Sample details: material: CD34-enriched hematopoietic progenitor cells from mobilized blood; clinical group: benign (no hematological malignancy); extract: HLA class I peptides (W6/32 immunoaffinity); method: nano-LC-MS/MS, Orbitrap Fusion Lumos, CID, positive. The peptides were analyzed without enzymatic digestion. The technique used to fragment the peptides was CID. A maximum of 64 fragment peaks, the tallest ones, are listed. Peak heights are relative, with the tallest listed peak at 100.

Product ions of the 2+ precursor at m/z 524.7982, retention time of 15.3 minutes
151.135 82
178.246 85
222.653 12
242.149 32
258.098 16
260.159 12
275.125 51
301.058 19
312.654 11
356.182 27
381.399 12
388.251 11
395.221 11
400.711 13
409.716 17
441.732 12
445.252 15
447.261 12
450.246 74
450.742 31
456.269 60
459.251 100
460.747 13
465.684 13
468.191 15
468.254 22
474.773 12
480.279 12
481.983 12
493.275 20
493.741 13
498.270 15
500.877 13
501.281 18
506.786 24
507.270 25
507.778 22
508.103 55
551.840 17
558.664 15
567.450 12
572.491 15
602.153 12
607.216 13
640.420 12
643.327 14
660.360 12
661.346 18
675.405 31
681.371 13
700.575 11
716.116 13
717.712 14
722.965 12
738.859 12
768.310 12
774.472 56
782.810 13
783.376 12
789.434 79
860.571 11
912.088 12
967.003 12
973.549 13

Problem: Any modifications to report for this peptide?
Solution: No, nothing to report.

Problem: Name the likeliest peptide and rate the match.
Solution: {"HHVSVTKQL": "99%"}

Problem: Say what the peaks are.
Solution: 459.251 (b8++), 789.434 (b7), 450.246 (b8-H2O++), 456.269 (y8++), 774.472 (y7), 275.125 (b2), 242.149 (y2-H2O), 675.405 (y6), 450.742 (b8-NH3++), 356.182 (b3-H2O), 661.346 (b6), 643.327 (b6-H2O), 447.261 (y8-H2O++), 260.159 (y2), 395.221 (b7++), 388.251 (y3)

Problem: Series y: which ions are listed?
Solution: y2, y3, y6, y7 and y8.

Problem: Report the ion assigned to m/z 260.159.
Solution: mz=260.159; ion=y2; description=the last 2 residues (QL), charge 1+